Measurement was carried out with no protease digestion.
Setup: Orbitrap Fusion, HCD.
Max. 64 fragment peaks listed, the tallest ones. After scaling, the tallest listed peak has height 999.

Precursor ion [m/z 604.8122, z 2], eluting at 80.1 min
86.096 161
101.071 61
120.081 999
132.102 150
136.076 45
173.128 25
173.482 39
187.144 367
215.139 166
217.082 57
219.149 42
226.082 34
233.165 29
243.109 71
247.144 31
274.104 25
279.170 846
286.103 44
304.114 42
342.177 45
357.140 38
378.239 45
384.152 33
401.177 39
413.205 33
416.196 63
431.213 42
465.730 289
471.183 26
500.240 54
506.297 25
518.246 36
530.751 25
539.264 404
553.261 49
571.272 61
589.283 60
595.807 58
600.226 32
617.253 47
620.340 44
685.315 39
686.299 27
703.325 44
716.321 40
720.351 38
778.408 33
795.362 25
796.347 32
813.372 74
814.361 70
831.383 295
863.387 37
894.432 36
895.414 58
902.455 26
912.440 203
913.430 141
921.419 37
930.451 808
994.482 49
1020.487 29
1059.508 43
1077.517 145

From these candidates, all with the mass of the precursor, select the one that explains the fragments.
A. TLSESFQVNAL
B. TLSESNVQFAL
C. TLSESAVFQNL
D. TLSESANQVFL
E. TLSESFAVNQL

D
Matched b and y ions: 7 for A, 7 for B, 9 for C, 15 for D and 7 for E.

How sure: very high, 99%
Assigned peaks:
mz,ion
132.10,y1+ +L
279.17,y2+ +F
378.24,y3+ +V
506.30,y4+ +Q
620.34,y5+ +N
778.41,y7+ +SA
994.48,y9+ +SE
215.14,b2+ +TL
431.21,b4+ +SE
518.25,b5+ +S
589.28,b6+ +A
703.33,b7+ +N
831.38,b8+ +Q
930.45,b9+ +V
1077.52,b10+ +F
413.21,b4-H2O+
500.24,b5-H2O+
571.27,b6-H2O+
685.32,b7-H2O+
686.30,b7-NH3+
813.37,b8-H2O+
814.36,b8-NH3+
912.44,b9-H2O+
913.43,b9-NH3+
1059.51,b10-H2O+
187.14,a2+
902.46,a9+
595.81,p-H2O++
217.08,internal SE
219.15,internal VF-CO
243.11,internal NQ
247.14,internal VF
286.10,internal SES-H2O
304.11,internal SES
342.18,internal NQV
401.18,internal SANQ
86.10,immonium L/I
101.07,immonium Q
120.08,immonium F